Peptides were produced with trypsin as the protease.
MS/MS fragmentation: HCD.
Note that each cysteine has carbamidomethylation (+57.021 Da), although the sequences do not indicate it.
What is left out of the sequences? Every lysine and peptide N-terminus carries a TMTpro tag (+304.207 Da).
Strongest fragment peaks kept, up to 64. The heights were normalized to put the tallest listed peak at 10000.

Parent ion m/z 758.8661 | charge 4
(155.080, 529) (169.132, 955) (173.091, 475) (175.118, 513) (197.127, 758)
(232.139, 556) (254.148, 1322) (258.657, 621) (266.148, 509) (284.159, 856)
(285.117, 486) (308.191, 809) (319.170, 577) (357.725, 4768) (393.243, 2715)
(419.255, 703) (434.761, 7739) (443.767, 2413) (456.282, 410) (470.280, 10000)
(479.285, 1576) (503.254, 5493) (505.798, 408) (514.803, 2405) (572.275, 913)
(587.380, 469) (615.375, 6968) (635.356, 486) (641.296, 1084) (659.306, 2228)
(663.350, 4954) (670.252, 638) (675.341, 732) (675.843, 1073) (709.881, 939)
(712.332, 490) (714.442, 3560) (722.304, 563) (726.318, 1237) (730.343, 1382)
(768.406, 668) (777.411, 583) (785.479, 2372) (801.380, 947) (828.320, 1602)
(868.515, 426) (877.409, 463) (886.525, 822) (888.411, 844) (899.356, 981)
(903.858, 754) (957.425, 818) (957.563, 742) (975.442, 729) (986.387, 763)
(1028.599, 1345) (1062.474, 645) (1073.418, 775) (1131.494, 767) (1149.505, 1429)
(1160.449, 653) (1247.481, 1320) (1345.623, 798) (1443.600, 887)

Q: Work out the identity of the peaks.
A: 175.118: y1 +R; 232.139: y2 +G; 319.170: y3 +S; 503.254: y5 +PS; 670.252: y6 +S[Phospho]; 828.320: y8 +AS; 899.356: y9 +A; 986.387: y10 +S; 1073.418: y11 +S; 1160.449: y12 +S; 1247.481: y13 +S; 1443.600: y15 +PV; 722.304: y15(2+); 419.255: b2 +GG; 615.375: b4 +PV; 714.442: b5 +V; 785.479: b6 +A; 886.525: b7 +T; 957.563: b8 +A; 1028.599: b9 +A; 572.275: y6-H3PO4; 659.306: y7-H3PO4; 730.343: y8-H3PO4; 801.380: y9-H3PO4; 888.411: y10-H3PO4; 975.442: y11-H3PO4; 1062.474: y12-H3PO4; 1149.505: y13-H3PO4; 1345.623: y15-H3PO4; 868.515: b7-H2O; 587.380: a4; 155.080: int. GP; 169.132: int. PV-CO; 173.091: int. AT; 197.127: int. PV; 254.148: int. GPV; 266.148: int. SPV-H2O; 284.159: int. SPV

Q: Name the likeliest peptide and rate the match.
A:
#1 GGPVVATAASTAGGTSPVSSSSAASS[Phospho]PSSGR	confident

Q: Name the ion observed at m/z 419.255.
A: mz=419.255; ion=b2; description=the first 2 residues (GG), charge 1+

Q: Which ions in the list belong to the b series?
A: b2, b4, b5, b6, b7, b8 and b9.